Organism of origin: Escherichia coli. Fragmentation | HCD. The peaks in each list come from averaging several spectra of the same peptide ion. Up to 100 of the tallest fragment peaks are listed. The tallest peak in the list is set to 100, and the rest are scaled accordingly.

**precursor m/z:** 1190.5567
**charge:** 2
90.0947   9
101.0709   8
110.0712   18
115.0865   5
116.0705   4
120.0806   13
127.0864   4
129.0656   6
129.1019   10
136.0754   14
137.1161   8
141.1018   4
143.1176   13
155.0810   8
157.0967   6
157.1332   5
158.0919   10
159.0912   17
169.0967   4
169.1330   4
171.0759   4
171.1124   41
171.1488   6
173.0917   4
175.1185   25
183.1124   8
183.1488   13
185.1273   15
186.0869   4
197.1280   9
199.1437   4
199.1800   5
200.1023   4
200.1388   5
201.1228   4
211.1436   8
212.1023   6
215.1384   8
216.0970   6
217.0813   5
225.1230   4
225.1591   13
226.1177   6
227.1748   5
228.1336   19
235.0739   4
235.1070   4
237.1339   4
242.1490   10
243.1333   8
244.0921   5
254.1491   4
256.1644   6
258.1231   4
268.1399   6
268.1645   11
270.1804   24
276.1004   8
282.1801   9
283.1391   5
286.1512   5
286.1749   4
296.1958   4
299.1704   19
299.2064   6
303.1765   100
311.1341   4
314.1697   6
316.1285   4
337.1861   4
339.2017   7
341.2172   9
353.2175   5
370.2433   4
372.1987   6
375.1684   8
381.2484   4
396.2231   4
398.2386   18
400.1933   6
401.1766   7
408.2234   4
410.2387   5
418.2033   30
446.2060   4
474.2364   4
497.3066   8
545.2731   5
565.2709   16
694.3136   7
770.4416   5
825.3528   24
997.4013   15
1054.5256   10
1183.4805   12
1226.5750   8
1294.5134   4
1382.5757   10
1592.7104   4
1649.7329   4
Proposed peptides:
  VAVVGAM[Oxidation]SGPIAQWGDMEFN[Deamidated]GAR (0.99)
Molecular formula: C103H158N28O33S2 | Intensity explained: 62% | Protein match: Leucine-specific-binding protein (livK, P04816) | Protein's organism: Escherichia coli | Stretches of unproven order: V1-A2, V4-A6, M7-S8, P10-I11, A12-Q13, G15-D16, G21-A22
Fragment annotation:
101.0709	imm. Q
120.0806	imm. F
127.0864	internal GP-CO
129.0656	internal GA
129.1019	internal VG-CO
143.1176	a2
155.0810	internal GP
157.0967	internal VG
157.1332	internal IA-CO
158.0919	y1-NH3
159.0912	imm. W
171.1124	b2
171.1488	internal VV-CO
175.1185	y1
183.1488	internal PI-CO
185.1273	internal IA
199.1437	internal VV
200.1023	internal AQ
211.1436	internal PI
228.1336	internal VGA
235.0739	internal M[Oxidation]S
244.0921	internal N[Deamidated]GA
256.1644	internal VVG
268.1645	internal GPI
270.1804	b3
276.1004	internal GAM[Oxidation]
282.1801	internal PIA
286.1512	y3-NH3
303.1765	y3
339.2017	internal GPIA
375.1684	internal VGAM[Oxidation]
400.1933	y4-H2O
401.1766	y4-NH3
410.2387	internal PIAQ
418.2033	y4
497.3066	b6
565.2709	y5
694.3136	y6
825.3528	y7
997.4013	y9
1183.4805	y10
1294.5134	y11-NH3
1382.5757	y12
1592.7104	y14
1649.7329	y15